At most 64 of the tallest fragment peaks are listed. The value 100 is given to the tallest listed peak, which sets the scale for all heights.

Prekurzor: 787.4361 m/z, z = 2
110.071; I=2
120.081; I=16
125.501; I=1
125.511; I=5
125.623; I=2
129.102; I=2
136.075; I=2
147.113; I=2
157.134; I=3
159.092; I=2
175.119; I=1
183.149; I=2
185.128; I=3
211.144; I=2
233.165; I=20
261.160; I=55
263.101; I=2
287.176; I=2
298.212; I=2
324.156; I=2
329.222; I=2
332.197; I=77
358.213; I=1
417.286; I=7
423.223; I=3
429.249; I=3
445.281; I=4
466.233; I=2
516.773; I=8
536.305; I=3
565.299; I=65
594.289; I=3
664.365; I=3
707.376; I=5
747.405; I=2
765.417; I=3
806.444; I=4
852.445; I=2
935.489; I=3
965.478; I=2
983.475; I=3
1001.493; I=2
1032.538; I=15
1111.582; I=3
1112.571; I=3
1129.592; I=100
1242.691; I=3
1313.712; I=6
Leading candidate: FLALPPEVLQTSMK - 0.99
Modified residues: none
Calculated mass: 1572.8586 Da
Precursor mass error: -0.6 ppm
Share of listed intensity explained: 91%
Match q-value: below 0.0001
Protein match: Glycine--tRNA ligase beta subunit (glyS, A1AZF8)
Organism: Paracoccus denitrificans
Neutral mass: 1572.858 Da
Order not shown by the fragments: F1-L2, T11-M13
Peaks accounted for: 147.113: y1, 466.233: y4, 594.289: y5, 707.376: y6, 806.444: y7, 935.489: y8, 1032.538: y9, 516.773: y9^2+, 1129.592: y10, 565.299: y10^2+, 1313.712: y12, 261.160: b2, 332.197: b3, 445.281: b4, 129.102: y1-H2O, 1111.582: y10-H2O, 1112.571: y10-NH3, 233.165: a2, 417.286: a4, 157.134: int. LA-CO, 183.149: int. LP-CO, 185.128: int. LA, 211.144: int. LP, 298.212: int. LAL, 324.156: int. PPE, 423.223: int. PPEV, 536.305: int. PPEVL, 664.365: int. PPEVLQ, 120.081: F immonium

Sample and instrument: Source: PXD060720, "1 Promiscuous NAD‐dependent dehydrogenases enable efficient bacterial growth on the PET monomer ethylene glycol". Origin (species): Paracoccus denitrificans SD1. Experimental condition: material: cells. Proteolysis: trypsin. MS instrument: Orbitrap Exploris 480 | fragmentation: HCD.